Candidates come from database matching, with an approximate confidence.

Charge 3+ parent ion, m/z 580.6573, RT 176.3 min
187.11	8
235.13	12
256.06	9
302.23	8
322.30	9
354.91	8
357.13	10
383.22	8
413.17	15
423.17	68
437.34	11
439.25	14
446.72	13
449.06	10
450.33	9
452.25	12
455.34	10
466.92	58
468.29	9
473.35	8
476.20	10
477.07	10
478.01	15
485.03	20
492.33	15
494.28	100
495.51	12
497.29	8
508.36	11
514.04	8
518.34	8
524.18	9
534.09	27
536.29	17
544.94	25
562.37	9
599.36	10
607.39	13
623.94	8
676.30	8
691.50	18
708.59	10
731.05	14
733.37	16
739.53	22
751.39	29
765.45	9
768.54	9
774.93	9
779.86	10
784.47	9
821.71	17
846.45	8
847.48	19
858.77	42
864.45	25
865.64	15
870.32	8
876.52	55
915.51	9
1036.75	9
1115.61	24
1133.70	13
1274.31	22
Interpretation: VYGFGLNLPATIATFR
Confidence: confident, 99%
Not ruled out: nothing close
Modifications: none | Elemental formula: C83H126N20O21 | Calculated mass: 1738.9406 Da | Share of listed intensity explained: 44% | Residues whose order the peaks leave open: V1-Y2, G3-G5, L6-N7, P9-A10, F15-R16
Fragment assignments:
322.30 → y(2)
423.17 → y(3)
494.28 → y(4)
607.39 → y(5)
354.91 → y(6)²⁺
876.52 → y(8)
739.53 → y(14)²⁺
524.18 → b(5)
751.39 → b(7)
864.45 → b(8)
1133.70 → b(11)
623.94 → b(12)²⁺
302.23 → b(3)-H2O
733.37 → b(7)-H2O
846.45 → b(8)-H2O
847.48 → b(8)-NH3
1115.61 → b(11)-H2O
235.13 → a(2)
439.25 → a(4) or y(8)²⁺
865.64 → b(8) isotope

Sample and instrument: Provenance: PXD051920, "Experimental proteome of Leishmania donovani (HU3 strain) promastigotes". Sample source (organism): Leishmania donovani. Sample details: strain: HU3; material: promastigote cells; time: mid-logarithmic growth phase; medium: RPMI with 10% fetal bovine serum and hemin. The proteins were cleaved with trypsin. The instrument was LTQ Orbitrap Velos. Fragment tolerance: 0.5 m/z.